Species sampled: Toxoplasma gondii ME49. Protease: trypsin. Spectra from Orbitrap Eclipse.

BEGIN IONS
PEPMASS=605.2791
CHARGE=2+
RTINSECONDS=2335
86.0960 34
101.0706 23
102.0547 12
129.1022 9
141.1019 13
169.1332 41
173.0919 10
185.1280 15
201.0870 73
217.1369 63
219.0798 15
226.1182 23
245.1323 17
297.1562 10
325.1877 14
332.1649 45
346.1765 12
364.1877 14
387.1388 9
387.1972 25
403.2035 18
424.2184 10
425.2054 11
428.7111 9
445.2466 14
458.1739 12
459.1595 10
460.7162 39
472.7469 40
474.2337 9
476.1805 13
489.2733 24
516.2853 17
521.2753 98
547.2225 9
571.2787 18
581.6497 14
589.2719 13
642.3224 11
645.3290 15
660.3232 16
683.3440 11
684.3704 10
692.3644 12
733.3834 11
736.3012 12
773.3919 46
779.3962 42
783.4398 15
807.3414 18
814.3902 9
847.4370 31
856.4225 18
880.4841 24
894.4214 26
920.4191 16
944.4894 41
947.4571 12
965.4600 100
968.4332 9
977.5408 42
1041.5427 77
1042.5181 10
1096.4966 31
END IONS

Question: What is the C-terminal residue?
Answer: Alanine [A].

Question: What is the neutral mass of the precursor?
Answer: (m/z − 1.00728) × 2 = 1208.544 Da.

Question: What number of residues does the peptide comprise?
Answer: 11 residues long.

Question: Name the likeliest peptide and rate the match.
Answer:
* IAM[Oxidation]IAEQM[Oxidation]AEA (confidence 99%)

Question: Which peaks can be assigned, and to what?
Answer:
b2	185.1280
b3	332.1649
b4	445.2466
b5	516.2853
b6	645.3290
b7	773.3919
b8	920.4191
y2-18	201.0870
y5-18	547.2225
y8-64	814.3902
b8-64	856.4225
imm(L/I)	86.0960
imm(Q)	101.0706
imm(E)	102.0547

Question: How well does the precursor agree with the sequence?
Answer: Error +1.6 ppm vs. calculated m/z 605.2781.

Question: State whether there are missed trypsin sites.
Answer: The peptide contains none.